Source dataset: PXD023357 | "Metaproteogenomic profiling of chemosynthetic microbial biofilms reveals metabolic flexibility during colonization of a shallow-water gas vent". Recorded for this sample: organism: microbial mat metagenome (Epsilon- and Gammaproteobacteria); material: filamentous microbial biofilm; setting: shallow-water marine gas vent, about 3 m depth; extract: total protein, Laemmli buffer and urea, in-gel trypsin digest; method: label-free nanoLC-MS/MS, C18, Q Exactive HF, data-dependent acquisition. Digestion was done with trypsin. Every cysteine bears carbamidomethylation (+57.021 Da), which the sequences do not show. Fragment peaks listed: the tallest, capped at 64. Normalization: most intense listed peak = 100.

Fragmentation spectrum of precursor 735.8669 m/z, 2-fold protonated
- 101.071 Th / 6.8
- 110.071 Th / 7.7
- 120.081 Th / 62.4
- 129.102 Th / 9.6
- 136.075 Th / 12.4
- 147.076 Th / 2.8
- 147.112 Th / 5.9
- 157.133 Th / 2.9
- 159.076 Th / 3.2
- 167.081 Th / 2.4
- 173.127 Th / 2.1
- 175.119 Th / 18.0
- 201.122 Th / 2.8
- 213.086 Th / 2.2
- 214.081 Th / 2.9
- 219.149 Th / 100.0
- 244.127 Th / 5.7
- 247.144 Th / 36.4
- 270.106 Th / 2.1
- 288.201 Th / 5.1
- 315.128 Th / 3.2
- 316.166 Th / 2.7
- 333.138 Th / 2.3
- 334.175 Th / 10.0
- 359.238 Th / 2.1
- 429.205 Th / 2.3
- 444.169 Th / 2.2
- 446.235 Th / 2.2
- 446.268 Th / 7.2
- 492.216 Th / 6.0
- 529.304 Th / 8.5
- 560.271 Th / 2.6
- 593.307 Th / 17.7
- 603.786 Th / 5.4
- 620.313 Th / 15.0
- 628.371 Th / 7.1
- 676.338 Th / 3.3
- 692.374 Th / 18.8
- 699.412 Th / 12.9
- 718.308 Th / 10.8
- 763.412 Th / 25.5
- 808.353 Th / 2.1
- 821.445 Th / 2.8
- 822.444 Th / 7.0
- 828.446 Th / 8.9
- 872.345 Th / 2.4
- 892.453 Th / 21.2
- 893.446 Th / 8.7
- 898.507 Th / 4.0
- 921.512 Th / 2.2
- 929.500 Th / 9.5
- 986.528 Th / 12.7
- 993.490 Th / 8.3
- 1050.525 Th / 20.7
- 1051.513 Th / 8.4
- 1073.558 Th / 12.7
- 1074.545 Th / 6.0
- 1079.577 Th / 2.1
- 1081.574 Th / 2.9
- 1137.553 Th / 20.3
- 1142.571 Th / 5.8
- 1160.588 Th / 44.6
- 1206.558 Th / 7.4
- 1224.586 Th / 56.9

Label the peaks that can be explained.
  120.081 F immonium
  159.076 internal-GT
  175.119 y1
  219.149 a2
  247.144 b2
  288.201 y2
  316.166 b3-H2O
  333.138 internal-SSGT
  334.175 b3
  359.238 y3
  446.268 y4
  529.304 y5-CH4SO
  560.271 y11-H2O^2+
  593.307 y5
  603.786 y12-H2O^2+
  692.374 y6
  699.412 y7-CH4SO
  763.412 y7
  892.453 y8
  929.500 y9-CH4SO
  986.528 y10-CH4SO
  1050.525 y10
  1073.558 y11-CH4SO
  1137.553 y11
  1160.588 y12-CH4SO
  1224.586 y12

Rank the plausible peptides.
1. FVSSGTEAVM(+15.99)SAIR [secure]

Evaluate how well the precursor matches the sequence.
With a calculated m/z of 735.8665, the error comes to +0.6 ppm.

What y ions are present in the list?
y1, y2, y3, y4, y5, y6, y7, y8, y10, y11 and y12.